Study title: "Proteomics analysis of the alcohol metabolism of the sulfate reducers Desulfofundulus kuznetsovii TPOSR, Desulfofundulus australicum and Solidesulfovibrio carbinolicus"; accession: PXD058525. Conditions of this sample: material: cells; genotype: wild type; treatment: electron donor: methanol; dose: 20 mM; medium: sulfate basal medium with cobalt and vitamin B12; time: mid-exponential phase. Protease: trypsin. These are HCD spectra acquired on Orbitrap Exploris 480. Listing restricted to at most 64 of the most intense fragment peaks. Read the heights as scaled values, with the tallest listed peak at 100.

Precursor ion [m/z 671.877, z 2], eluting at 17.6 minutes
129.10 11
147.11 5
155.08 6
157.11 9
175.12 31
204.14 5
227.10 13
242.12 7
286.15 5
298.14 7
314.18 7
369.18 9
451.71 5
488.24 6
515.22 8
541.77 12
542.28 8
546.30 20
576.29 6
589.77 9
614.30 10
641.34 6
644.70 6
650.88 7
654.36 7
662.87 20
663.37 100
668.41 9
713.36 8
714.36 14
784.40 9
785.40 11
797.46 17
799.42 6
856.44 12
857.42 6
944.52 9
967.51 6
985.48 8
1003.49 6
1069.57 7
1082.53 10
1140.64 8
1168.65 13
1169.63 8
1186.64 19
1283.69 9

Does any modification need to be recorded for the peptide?
The answer is no.

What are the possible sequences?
{"REIGVLESQGVR": "confident, 99%"}

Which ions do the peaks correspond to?
175.12 -> y1 +R, 546.30 -> y5, 944.52 -> y9, 1186.64 -> y11 +EI, 286.15 -> b2 +RE, 668.41 -> b6, 797.46 -> b7 +E, 1069.57 -> b10 +SQG, 1168.65 -> b11 +V, 157.11 -> y1-H2O, 314.18 -> y3-NH3, 1169.63 -> y11-NH3, 1140.64 -> a11, 662.87 -> p-H2O++, 663.37 -> p-NH3++

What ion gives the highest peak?
At m/z 663.37: p-NH3++, corresponding to the whole peptide after loss of ammonia.

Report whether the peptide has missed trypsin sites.
1, C-terminal to R1.